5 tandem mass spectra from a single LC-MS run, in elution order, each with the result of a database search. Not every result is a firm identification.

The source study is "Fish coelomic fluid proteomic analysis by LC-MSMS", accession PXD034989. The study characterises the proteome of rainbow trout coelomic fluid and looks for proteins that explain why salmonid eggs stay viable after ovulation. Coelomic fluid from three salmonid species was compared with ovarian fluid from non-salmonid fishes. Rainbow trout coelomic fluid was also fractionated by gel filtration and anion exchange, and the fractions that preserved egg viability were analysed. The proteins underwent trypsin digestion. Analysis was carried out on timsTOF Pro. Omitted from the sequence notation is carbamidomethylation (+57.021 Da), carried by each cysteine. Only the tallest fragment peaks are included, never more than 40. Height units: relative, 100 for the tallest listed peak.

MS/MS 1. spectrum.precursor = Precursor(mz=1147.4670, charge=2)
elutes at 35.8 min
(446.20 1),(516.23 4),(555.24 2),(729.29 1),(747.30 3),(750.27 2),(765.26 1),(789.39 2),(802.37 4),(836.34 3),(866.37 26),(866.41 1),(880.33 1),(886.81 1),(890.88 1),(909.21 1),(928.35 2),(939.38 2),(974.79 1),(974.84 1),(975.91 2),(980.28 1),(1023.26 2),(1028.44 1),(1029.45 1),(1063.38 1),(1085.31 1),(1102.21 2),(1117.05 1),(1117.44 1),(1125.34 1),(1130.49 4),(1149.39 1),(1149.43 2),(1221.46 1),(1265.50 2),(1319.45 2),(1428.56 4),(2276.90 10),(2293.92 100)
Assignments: y7 = 866.37; y8 +Y = 1029.45; y9 +T = 1130.49; y16^2 = 939.38; b5 = 516.23; b7 +CA = 747.30; b10 +SDN = 1063.38; b12 +TT = 1265.50; b13 +Y = 1428.56; y7-CH4SO = 802.37; b7-H2O = 729.29; parent = 2293.92
Interpretation: TDEAVCASDNTTYPSECVM[Oxidation]K
Probability: 90%
Calculated mass: 2292.9185 Da | Explained intensity: 75% | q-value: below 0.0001 | Measured neutral mass: 2292.919 Da

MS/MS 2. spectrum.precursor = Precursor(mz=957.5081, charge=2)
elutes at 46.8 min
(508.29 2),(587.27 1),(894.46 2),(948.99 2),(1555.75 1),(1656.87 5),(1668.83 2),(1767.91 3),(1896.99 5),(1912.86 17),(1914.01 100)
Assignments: y14 = 1656.87; b4 = 508.29; b13 = 1555.75; b14 +L = 1668.83; b15 +V = 1767.91; parent-NH3^2 = 948.99; parent = 1914.01
Interpretation: KEHITQTFNNINDLVK
Probability: 90%
Calculated mass: 1913.0007 Da | Explained intensity: 82% | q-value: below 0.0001 | Protein match: Complement C3 (A0A674B3H0) | Measured neutral mass: 1913.002 Da

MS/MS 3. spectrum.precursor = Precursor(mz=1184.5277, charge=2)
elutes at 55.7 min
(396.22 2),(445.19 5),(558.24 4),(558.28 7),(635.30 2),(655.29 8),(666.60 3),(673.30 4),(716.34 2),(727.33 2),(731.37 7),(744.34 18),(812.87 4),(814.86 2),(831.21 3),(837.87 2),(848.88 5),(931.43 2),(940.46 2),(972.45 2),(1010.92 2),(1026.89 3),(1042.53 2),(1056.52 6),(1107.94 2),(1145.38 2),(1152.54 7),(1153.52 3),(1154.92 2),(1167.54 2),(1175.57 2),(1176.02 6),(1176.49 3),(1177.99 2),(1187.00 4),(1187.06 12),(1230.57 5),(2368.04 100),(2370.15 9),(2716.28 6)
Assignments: y7 = 731.37; y15^2 = 812.87; b4 = 445.19; b5 +I = 558.28; b6 +D = 673.30; b7 +A = 744.34; b9 +PV = 940.46; y11-H2O = 1176.49; b6-H2O = 655.29; a7 = 716.34; parent-NH3^2 = 1176.02; parent = 2368.04
Interpretation: SVEEIDAPVSM[Oxidation]ANM[Oxidation]MPETSAAR
Probability: 40%
Could also be: SVEEIDAPVSM[Oxidation]ANMM[Oxidation]PETSAAR (35%); SVEEIDAPVSMANM[Oxidation]M[Oxidation]PETSAAR (15%)
Too few site-determining ions to place the modification firmly.
Protein match: Alpha-2-macroglobulin-like (LOC115206172, A0A673Z6X6) | Measured neutral mass: 2367.041 Da

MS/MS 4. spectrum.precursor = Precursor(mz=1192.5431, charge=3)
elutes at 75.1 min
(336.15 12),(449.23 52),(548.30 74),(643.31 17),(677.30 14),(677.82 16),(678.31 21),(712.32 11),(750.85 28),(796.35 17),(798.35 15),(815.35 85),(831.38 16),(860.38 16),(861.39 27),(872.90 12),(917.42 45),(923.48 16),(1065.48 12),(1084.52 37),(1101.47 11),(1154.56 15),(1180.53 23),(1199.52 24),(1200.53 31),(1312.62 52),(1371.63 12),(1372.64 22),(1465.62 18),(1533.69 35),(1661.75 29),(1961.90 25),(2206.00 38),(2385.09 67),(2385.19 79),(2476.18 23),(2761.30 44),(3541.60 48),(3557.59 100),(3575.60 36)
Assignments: y4 = 449.23; y5 +V = 548.30; y8 +EFV = 923.48; y10 +AC = 1154.56; y12 +GT = 1312.62; y14^2 +ST = 750.85; y25 = 2476.18; y28 +PGM = 2761.30; b7 = 643.31; b9 +GD = 815.35; b13 = 1199.52; b15 +TA = 1371.63; b21 = 1961.90; y9-H2O = 1065.48; y24-NH3^2 = 1180.53; y28-NH3^2 = 1372.64; b13 M+1 = 1200.53
Interpretation: VGETGQAGDPGMVTAYGAGLEGGSTGTACEFVVNTSK
Probability: 90%
Calculated mass: 3574.6192 Da | Explained intensity: 43% | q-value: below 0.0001 | Measured neutral mass: 3574.607 Da

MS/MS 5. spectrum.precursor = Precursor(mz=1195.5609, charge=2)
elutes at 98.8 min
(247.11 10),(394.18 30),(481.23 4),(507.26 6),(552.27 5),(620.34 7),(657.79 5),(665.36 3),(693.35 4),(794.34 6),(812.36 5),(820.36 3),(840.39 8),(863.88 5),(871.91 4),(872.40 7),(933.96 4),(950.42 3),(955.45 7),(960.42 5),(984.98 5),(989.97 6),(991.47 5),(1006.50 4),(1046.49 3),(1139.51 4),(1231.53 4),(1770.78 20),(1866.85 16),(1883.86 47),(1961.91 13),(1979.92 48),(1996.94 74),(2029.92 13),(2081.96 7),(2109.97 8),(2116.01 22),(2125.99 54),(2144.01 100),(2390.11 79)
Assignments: y2 +PM = 247.11; y3 +F = 394.18; y4 +L = 507.26; y5 +L = 620.34; b6 = 693.35; b7 +M[Oxidation] = 840.39; b10 +NYN = 1231.53; b14^2 = 812.36; b15 +F = 1770.78; b16 +L = 1883.86; b17 +L = 1996.94; b18 +F = 2144.01; b11-H2O^2 = 657.79; b16-NH3 = 1866.85; b17-NH3 = 1979.92; b17-H2O^2 = 989.97; b18-H2O = 2125.99; a6 = 665.36; a18 = 2116.01; parent = 2390.11
Interpretation: LVHDDIM[Oxidation]NYNTFSGFLLFPM
Probability: 90%
Calculated mass: 2389.1123 Da | Explained intensity: 83% | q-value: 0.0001 | Protein match: Complement C1q-like protein 2 (LOC115171124, A0A673WHS9) | Measured neutral mass: 2389.107 Da